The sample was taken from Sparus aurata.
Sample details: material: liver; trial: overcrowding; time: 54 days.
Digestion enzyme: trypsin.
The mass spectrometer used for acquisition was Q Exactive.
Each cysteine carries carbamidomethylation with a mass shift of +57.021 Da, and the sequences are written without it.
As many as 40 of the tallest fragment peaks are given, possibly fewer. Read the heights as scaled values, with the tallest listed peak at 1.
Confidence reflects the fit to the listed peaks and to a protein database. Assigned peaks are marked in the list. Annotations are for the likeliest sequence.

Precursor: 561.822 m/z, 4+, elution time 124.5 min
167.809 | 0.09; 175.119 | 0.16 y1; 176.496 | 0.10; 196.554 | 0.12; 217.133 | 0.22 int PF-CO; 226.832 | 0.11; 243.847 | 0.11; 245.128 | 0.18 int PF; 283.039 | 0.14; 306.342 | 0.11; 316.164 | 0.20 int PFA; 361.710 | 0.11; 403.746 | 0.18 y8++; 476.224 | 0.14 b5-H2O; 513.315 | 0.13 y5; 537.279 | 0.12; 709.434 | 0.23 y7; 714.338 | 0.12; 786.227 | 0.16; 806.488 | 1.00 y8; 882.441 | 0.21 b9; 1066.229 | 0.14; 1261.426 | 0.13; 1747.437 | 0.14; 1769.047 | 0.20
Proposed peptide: EAGVHAFLGIPFAKPPVGPALR
Match confidence: uncertain, 60%
Close rivals: something unlisted (uncertain, 40%)